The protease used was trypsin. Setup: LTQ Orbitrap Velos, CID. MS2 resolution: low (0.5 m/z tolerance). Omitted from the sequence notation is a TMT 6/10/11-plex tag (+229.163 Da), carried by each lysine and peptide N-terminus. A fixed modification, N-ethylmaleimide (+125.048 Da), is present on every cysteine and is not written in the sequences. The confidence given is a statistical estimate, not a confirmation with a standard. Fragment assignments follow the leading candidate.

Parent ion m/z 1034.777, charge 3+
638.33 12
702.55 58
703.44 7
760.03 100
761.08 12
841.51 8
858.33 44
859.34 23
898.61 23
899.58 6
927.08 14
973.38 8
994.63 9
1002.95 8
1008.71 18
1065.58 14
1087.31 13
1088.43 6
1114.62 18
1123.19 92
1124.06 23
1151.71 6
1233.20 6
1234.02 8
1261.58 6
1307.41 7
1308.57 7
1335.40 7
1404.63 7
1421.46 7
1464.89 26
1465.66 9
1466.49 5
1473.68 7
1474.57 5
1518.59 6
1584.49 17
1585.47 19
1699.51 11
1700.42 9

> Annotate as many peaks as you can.
mz,ion
638.33,y6
858.33,y8 +GY
973.38,y9 +D
1087.31,y10 +N
1307.41,y12 +GY
1421.46,y13 +N
1584.49,y14 +Y
1699.51,y15 +D
702.55,b12 2+
1518.59,b13 +D
760.03,b13 2+
898.61,b15 2+ +YN
927.08,b16 2+ +G
1065.58,b18 2+ +YN
1123.19,b19 2+ +D
1151.71,b20 2+ +G
1233.20,b21 2+ +Y
1261.58,b22 2+ +G
1335.40,b23 2+ +F
1464.89,b26 2+ +GSD
841.51,b14 2+ or y15-H2O 2+
1008.71,b17 2+ or y18-H2O 2+
859.34,y8 isotope
1088.43,y10 isotope
1308.57,y12 isotope
1585.47,y14 isotope
1700.42,y15 isotope

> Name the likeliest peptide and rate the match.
{"RGAYGGGYGGYDDYNGYNDGYGFGSDR": "confident, 99%"}